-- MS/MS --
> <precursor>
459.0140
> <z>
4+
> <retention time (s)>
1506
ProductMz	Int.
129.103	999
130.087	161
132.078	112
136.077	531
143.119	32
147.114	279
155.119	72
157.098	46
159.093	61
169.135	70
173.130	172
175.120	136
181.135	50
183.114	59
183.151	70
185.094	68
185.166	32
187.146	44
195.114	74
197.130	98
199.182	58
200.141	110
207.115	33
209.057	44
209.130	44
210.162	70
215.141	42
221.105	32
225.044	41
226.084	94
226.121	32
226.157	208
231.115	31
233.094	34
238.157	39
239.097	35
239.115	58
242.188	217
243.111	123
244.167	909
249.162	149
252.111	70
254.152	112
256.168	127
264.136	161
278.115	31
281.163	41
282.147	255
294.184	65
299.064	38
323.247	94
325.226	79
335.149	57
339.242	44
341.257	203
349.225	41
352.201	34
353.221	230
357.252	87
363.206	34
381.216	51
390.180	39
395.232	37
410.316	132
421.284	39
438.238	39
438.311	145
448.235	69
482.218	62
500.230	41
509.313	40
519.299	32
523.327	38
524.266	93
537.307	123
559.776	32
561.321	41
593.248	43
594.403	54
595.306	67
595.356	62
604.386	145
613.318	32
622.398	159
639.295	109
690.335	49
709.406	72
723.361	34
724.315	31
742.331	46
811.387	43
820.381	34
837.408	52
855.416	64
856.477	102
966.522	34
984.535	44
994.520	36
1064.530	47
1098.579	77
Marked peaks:
mz,ion
129.103,y1-H2O
244.167,y2
147.114,y1
282.147,int(PPS)
242.188,b2
226.157,y2-H2O
341.257,b3
130.087,y1-NH3
264.136,int(PPS-H2O)
622.398,b6
604.386,b6-H2O
438.311,b4
410.316,a4
856.477,y7
323.247,b3-H2O
357.252,y3
325.226,int(KVP)
1098.579,y9
709.406,y6
294.184,int(VPP)
595.356,y5
594.403,a6
381.216,int(VPPS)
984.535,y8
339.242,y3-H2O
500.230,int(FNHT)
421.284,b4-NH3
390.180,int(NQF)
395.232,int(PPSI)
966.522,y8-H2O
352.201,int(HTL)
Candidate peptides:
- LKVPPSINQFNHTLPK, probability 99%
PTMs: none | Molecular formula: C85H137N23O22 | Calculated monoisotopic mass: 1832.0309 Da | Precursor mass error: -2.2 ppm | Explained intensity: 51% | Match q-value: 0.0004 | Source protein: 60S ribosomal protein L7a (PF3D7_1424400, Q8ILL2) | Location: 88-103 | Species: Plasmodium falciparum | Stretches of unproven order: L1-K2, P5-S6, H12-T13

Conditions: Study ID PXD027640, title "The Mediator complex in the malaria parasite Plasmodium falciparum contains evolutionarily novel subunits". Biological source: Plasmodium falciparum 3D7. Sample conditions: strain: 3D7; genotype: PfMed31 HA-tagged; treatment: bait: PfMed31-HA. The peptides result from digestion with trypsin. The experiment used Q Exactive as its mass spectrometer.